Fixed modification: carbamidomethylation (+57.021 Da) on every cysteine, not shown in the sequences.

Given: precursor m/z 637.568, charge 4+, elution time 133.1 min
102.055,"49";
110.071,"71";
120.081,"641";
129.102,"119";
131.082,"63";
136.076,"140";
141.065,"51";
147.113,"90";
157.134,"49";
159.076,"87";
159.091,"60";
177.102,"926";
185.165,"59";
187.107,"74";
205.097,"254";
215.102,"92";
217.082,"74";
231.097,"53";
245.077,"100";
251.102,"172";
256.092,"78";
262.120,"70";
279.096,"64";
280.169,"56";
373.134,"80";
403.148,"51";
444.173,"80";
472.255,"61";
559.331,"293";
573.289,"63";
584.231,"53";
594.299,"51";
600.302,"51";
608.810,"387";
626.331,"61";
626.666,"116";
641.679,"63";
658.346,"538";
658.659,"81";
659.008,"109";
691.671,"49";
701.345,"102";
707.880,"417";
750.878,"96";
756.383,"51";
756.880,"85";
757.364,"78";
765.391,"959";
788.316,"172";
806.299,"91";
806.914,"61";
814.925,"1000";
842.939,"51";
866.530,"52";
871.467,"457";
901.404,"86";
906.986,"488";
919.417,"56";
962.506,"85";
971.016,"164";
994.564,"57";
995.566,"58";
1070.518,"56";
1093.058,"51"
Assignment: GFGTDEQAIVDVVANRSNDQRQK
Probability: 99%
PTMs: none
Theoretical neutral mass: 2546.2473 Da
Matched intensity: 81%
Cleavages seen: 14 of 22
Protein: Annexin A7 (ANXA7, P20073)
Protein positions: 200-222
Organism: Homo sapiens
Observed mass: 2546.243 Da
Identified fragments: 102.06: imm E, 120.08: imm F, 129.10: y(1)-H2O, 131.08: int. GT-CO, 141.07: int. GT-H2O, 147.11: y(1), 159.08: int. GT, 177.10: a(2), 187.11: int. VD-CO, 205.10: b(2), 215.10: int. VD, 217.08: int. TD, 245.08: int. DE, 262.12: b(3), 280.17: y(4)++, 373.13: int. DEQ, 403.15: int. GTDE, 444.17: int. DEQA, 472.26: y(12)+++, 559.33: y(4), 573.29: y(9)++, 600.30: y(10)-NH3++, 608.81: y(10)++, 658.35: y(11)++, 707.88: y(12)++, 756.38: y(13)-H2O++, 756.88: y(13)-NH3++, 765.39: y(13)++, 788.32: b(8)-H2O, 814.93: y(14)++, 871.47: y(15)++, 901.40: b(9)-H2O, 906.99: y(16)++, 919.42: b(9), 962.51: y(17)-NH3++, 971.02: y(17)++, 1093.06: y(19)++

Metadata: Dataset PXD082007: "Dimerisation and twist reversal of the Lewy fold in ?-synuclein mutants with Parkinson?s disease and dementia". Sample source (organism): Homo sapiens. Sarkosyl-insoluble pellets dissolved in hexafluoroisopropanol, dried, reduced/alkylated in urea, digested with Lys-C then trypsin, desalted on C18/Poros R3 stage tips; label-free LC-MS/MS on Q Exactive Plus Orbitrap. Conditions of this sample: material: brain; extract: sarkosyl-insoluble fraction; method: label-free LC-MS/MS, Q Exactive Plus. The proteins were cleaved with trypsin. These are HCD spectra.